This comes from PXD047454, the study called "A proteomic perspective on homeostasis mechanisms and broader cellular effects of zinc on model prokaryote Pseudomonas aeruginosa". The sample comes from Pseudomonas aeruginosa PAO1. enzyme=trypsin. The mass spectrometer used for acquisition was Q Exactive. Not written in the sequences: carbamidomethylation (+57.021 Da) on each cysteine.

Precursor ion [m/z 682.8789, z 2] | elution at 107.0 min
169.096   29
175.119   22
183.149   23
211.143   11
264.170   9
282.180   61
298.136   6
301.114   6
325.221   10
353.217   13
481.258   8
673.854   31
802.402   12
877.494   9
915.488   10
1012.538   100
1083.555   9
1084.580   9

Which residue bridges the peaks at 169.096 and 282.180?
The residue mass of leucine or isoleucine (L/I) is 113.084, which matches the gap of 113.084.

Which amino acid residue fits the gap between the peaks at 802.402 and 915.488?
Gap of 113.086 observed, consistent with residue mass 113.084 for leucine or isoleucine (L/I).

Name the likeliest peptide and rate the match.
  APLAPLGAEQLER | 99%

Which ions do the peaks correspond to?
169.096 (b2) | 175.119 (y1) | 183.149 (PL-CO internal) | 211.143 (PL internal) | 264.170 (b3-H2O) | 282.180 (b3) | 325.221 (a4) | 353.217 (b4) | 802.402 (y7) | 915.488 (y8) | 1012.538 (y9)

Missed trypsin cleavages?
Zero missed sites.